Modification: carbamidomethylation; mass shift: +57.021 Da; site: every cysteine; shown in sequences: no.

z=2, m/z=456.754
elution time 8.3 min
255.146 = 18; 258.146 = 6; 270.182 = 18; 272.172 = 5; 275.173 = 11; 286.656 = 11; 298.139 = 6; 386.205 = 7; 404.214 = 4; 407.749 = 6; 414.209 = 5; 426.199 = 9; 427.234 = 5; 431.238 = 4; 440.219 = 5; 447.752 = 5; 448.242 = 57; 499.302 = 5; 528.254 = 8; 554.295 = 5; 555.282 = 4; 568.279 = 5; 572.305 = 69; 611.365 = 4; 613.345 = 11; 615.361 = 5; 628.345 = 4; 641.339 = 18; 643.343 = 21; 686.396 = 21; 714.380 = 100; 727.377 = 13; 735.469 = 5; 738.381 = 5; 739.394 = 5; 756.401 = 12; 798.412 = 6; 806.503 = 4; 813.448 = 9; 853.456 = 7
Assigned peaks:
mz,ion
272.172,y2
499.302,y4
628.345,y5
756.401,y6
414.209,b3
528.254,b4
641.339,b5
255.146,y2-NH3
613.345,a5
447.752,prec-H2O(2+)
448.242,prec-NH3(2+)
Sequences that fit:
1. RQENLPR (0.99)
Modified residues: none | Monoisotopic mass: 911.4937 Da | Matched intensity: 28% | Bond coverage: 5 of 6 | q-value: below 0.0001 | Neutral mass: 911.493 Da | Residues whose order the peaks leave open: P6-R7

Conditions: Sample origin: Myxococcus xanthus. Recorded for this sample: material: cells; treatment: biotin 100 µM and cephalexin 35 µg/ml; time: 4 h; medium: 1% CTT liquid medium; extract: streptavidin enrichment of biotinylated proteins, on-bead tryptic digest. The peptides result from digestion with trypsin. The measurements used Orbitrap Exploris 480 as the mass spectrometer and HCD for fragmentation.